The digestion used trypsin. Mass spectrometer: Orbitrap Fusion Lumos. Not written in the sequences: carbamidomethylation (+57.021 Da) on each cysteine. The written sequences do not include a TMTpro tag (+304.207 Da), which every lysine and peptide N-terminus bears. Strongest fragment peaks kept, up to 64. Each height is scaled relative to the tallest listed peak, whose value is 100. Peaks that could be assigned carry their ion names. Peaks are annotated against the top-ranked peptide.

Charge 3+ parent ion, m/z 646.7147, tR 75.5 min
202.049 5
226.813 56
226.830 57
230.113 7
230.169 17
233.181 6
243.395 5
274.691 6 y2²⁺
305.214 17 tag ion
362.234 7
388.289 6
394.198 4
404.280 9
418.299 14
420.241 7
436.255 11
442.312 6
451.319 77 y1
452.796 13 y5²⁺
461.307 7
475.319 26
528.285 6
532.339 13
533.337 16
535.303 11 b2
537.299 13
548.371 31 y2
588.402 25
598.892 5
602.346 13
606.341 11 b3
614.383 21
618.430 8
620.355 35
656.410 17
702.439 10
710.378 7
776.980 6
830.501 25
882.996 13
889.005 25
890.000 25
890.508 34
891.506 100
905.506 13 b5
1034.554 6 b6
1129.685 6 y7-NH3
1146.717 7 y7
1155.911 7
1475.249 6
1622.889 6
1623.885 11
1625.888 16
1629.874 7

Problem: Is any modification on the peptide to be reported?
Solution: Yes, specifically deamidation on Q2.

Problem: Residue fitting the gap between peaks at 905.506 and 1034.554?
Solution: The spacing of 129.048 matches glutamate (E), whose residue mass is 129.043.

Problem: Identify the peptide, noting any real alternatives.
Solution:
#1 TQ(+0.98)AWLESLRPK, probability 0.98

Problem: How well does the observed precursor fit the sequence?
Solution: m/z (calc) = 646.7150; error = -0.4 ppm.

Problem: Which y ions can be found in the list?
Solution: y1, y2, y5 and y7.

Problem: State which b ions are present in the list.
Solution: b2, b3, b5 and b6.

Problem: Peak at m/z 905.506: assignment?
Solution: The peak at m/z 905.506 is the ion b5, which here means the first 5 residues (TQAWL), charge 1+.